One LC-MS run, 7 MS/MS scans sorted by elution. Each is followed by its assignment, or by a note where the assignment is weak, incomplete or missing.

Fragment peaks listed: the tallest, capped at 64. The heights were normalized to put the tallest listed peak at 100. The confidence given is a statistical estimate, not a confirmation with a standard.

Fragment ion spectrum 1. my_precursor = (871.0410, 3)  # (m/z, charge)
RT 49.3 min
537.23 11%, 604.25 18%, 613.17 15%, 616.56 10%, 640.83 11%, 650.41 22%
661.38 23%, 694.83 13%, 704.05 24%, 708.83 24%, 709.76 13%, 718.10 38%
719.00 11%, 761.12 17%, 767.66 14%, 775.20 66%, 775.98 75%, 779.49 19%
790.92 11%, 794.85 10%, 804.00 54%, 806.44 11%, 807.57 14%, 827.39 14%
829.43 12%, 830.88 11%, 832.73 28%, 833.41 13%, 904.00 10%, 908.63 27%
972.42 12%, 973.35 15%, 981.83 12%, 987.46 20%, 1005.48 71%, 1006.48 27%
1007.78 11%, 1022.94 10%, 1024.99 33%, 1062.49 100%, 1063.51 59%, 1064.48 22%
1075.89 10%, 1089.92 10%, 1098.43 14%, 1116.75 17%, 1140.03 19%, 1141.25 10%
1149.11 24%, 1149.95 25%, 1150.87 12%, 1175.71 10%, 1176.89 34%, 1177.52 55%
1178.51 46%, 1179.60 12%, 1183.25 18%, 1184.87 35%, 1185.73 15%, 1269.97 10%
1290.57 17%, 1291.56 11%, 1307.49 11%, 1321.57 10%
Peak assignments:
y4	537.23
y5 +I	650.41
y6 +E	779.49
y8 +PE	1005.48
y9 +G	1062.49
y10 +D	1177.52
y11 +L	1290.57
y18 2+	1024.99
y19 2+ +F	1098.43
y20 2+ +T	1149.11
y21 2+ +A	1184.87
b12	1321.57
b12 2+	661.38
b13 2+ +L	718.10
b14 2+ +D	775.20
b15 2+ +G	804.00
y8-H2O or y17-H2O 2+	987.46
y8 isotope	1006.48
y9 isotope	1063.51
y10 isotope	1178.51
y11 isotope	1291.56
Suggested sequence: DKATFGC(cam)HD(-h2o)GYSLDGPEEIEC(cam)TK
Posterior probability: 65%
Runners-up: DKATFGC(cam)HDGYS(-h2o)LDGPEEIEC(cam)TK, 20%
Localization is not certain.

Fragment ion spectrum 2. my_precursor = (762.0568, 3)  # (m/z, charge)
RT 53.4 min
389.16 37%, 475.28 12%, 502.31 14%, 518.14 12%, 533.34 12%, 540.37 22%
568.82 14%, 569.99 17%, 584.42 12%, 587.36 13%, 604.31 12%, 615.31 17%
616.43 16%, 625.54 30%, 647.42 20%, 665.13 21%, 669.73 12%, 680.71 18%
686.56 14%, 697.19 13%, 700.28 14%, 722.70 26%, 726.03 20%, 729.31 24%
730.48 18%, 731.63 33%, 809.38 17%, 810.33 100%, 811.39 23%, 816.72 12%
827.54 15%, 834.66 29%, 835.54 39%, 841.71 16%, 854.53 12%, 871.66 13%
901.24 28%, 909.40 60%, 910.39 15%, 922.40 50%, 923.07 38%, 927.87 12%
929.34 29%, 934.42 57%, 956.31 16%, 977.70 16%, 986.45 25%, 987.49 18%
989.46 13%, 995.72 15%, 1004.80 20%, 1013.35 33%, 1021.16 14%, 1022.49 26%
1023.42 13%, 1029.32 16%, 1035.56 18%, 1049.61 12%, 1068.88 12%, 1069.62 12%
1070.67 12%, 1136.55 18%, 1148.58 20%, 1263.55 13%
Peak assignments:
y5	533.34
y6 +A	604.31
y8 +LH	854.53
y10 2+ +PQ	540.37
y11 +G	1136.55
y11 2+	568.82
y12 2+ +L	625.54
y16 2+	835.54
y19 2+ +EEE	1029.32
y19 3+	686.56
b5	615.31
b8 +HLG	922.40
b9 +I	1035.56
b10 +L	1148.58
b17 2+	934.42
b20 2+ +VGD	1069.62
y6-NH3 or a5	587.36
Suggested sequence: K(fo)AEEEHLGILGPQLHADVGDK
Posterior probability: 50%
Runners-up: (fo)-KAEEEHLGILGPQLHADVGDK, 15%
Localization is not certain.

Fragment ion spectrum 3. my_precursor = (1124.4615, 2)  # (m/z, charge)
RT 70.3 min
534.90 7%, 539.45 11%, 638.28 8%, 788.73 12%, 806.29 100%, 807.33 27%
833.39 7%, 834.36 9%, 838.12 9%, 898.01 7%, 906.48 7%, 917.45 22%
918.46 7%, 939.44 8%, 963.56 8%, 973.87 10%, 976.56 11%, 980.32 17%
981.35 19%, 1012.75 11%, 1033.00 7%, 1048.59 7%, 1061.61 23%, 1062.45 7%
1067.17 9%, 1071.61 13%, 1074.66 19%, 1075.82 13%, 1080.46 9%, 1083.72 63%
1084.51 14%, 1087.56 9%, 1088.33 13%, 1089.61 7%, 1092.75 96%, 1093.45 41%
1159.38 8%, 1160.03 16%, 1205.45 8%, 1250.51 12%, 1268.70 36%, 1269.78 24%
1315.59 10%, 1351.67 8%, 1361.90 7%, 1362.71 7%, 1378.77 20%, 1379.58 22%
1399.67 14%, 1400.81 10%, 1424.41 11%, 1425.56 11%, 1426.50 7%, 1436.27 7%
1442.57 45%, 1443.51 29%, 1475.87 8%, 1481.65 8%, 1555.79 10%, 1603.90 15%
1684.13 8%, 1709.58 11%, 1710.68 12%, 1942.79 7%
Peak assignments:
y4	539.45
y7 +PGL	806.29
y9 +NQ	1048.59
y11 +YG	1268.70
y12 +M	1399.67
y14 +GF	1603.90
y17 2+ +SM(ox)N	976.56
b8	980.32
b12	1442.57
b15 +PGL	1709.58
y8-NH3	917.45
y10-H2O	1087.56
y11-H2O	1250.51
b8-NH3	963.56
b12-H2O	1424.41
b12-NH3	1425.56
y7 isotope	807.33
y8-NH3 isotope	918.46
y11 isotope	1269.78
y12 isotope	1400.81
b12-NH3 isotope	1426.50
b12 isotope	1443.51
b15 isotope	1710.68
Suggested sequence: (fo)-MHSM(ox)NGFMYGNQPGLTMC(cam)K
Posterior probability: 25%
Runners-up: (fo)-M(ox)HSMNGFMYGNQPGLTMC(cam)K, 5%
Localization is not certain.

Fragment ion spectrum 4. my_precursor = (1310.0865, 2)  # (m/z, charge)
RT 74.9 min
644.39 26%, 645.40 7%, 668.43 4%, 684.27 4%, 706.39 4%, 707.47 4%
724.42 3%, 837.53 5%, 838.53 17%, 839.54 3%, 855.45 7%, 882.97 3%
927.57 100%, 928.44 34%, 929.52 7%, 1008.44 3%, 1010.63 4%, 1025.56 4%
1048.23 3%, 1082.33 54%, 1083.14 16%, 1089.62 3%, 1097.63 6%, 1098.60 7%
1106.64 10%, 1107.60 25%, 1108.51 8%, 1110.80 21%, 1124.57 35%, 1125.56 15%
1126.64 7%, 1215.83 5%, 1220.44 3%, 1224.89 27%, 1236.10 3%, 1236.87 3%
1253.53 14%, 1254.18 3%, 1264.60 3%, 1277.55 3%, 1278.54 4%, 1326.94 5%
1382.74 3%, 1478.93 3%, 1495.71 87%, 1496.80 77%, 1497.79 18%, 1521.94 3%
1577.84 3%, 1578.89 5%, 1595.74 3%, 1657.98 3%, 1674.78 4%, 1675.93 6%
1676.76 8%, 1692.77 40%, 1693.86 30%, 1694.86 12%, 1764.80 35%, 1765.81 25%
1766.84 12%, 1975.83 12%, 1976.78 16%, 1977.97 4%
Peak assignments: -
Suggested sequence: not identified

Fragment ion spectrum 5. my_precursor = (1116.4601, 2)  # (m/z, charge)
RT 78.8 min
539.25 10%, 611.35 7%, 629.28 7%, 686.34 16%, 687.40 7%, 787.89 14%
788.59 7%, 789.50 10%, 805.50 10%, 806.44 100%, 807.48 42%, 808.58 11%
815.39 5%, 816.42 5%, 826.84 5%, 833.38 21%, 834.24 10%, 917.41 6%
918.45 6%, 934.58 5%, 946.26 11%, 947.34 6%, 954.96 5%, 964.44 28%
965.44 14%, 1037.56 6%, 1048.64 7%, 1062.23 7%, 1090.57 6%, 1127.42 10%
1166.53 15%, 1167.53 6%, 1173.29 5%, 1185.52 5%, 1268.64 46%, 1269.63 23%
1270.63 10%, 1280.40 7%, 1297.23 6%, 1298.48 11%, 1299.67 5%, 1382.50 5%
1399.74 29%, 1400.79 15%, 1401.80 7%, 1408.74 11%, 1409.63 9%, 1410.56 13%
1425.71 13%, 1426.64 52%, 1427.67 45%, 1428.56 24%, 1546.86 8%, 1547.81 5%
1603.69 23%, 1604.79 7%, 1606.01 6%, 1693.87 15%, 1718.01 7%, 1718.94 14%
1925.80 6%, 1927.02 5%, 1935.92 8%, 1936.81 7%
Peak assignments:
y4	539.25
y7 +PGL	806.44
y8 +Q	934.58
y9 +N	1048.64
y11 +YG	1268.64
y12 +M	1399.74
y13 +F	1546.86
y14 +G	1603.69
y17 +SMN	1935.92
b5	629.28
b6 +G	686.34
b7 +F	833.38
b8 +M	964.44
b9 +Y	1127.42
b11 +GN	1298.48
b12 +Q	1426.64
b15 +PGL	1693.87
b17 +TM	1925.80
y7-H2O	788.59
y7-NH3	789.50
y8-NH3	917.41
b5-H2O	611.35
b7-H2O	815.39
b8-H2O	946.26
b10-H2O	1166.53
b11-H2O	1280.40
b12-H2O	1408.74
a7	805.50
b6 isotope	687.40
y7 isotope	807.48
b7 isotope	834.24
b8 isotope	965.44
y11 isotope	1269.63
b11 isotope	1299.67
y12 isotope	1400.79
b12 isotope	1427.67
y13 isotope	1547.81
y14 isotope	1604.79
y17 isotope	1936.81
Suggested sequence: (fo)-MHSMNGFMYGNQPGLTMC(cam)K
Posterior probability: 85%

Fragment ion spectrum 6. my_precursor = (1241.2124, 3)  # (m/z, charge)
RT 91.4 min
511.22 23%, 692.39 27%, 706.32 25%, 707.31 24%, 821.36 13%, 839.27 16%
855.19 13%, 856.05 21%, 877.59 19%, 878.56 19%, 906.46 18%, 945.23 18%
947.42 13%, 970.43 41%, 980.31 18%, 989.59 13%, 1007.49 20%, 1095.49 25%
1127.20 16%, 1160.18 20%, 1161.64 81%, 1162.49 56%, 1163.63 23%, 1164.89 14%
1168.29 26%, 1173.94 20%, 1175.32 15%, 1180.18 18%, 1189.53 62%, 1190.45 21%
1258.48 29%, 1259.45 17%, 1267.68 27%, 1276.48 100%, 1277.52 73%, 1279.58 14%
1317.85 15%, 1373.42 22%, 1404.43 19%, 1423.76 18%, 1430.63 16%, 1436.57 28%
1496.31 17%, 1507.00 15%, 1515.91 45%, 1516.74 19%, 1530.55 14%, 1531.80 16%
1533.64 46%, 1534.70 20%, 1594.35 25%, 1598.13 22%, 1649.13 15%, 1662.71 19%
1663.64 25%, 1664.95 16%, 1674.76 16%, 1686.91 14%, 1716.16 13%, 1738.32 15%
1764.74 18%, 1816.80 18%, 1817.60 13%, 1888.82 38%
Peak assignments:
y6	706.32
y7 +D	821.36
y8 +G	878.56
y9 +E	1007.49
y11 +PG	1161.64
y12 +S(fo)	1276.48
y13 +Q	1404.43
y14 +E	1533.64
y15 +E	1662.71
y27 2+	1515.91
b6	692.39
b13	1530.55
b17 2+	980.31
b19 2+ +TE	1095.49
b29 2+	1594.35
y12-H2O	1258.48
b5-H2O	511.22
a9	947.42
y32-H2O 2+ or y17-H2O	1816.80
y11 isotope	1162.49
y12-H2O isotope	1259.45
y12 isotope	1277.52
y14 isotope	1534.70
Suggested sequence: ADDKVYPGEQYTYMLLATEEQS(fo)PGEGDGNC(cam)VTR
Posterior probability: 35%

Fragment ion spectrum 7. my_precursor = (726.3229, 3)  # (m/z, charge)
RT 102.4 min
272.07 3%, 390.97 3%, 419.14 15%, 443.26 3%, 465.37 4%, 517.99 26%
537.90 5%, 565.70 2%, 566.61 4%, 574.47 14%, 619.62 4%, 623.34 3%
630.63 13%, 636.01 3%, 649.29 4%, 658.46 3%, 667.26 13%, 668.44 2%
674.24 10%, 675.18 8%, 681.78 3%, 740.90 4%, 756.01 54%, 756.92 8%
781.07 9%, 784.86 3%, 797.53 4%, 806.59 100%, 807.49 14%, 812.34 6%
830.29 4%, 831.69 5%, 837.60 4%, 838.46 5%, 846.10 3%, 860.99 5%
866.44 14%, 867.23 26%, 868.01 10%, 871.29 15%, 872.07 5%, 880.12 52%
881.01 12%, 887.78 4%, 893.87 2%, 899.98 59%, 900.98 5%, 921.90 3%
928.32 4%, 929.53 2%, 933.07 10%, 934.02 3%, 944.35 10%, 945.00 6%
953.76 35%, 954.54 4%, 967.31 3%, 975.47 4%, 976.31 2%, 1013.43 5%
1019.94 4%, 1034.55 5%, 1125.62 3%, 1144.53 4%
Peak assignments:
y8	1034.55
y8 2+	517.99
y9 2+ +L	574.47
y11 2+ +SL	674.24
y12 2+ +Y	756.01
y13 2+ +T	806.59
y14 2+ +F	880.12
y15 2+ +F	953.76
b2 +C(pyrocam)Q	272.07
b3 +F	419.14
b5 +FT	667.26
b6 +Y	830.29
y15-H2O 2+	944.35
b5-H2O	649.29
b6-H2O	812.34
y10 2+ or y15-NH3 3+	630.63
y14-H2O 2+ or y14-NH3 2+	871.29
b5 isotope	668.44
Suggested sequence: C(pyrocam)QFFTYSLLPEDC(cam)KEEK
Posterior probability: 75%

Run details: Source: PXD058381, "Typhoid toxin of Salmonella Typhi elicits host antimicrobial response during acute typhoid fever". Source organism: Homo sapiens. Plasma proteomics of human participants challenged with wild-type toxigenic or toxin-negative Salmonella Typhi, compared with uninfected baseline samples. The study asks which host proteins are released in response to typhoid toxin during bacteraemia. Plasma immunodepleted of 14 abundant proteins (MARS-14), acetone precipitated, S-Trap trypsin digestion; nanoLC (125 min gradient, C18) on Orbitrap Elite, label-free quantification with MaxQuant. Sample details: material: blood plasma, immunodepleted of 14 abundant proteins. Protein cleavage by trypsin. Tandem mass spectra were obtained on LTQ Orbitrap Elite by means of CID fragmentation. Low-resolution MS/MS; allow 0.5 m/z on fragment masses.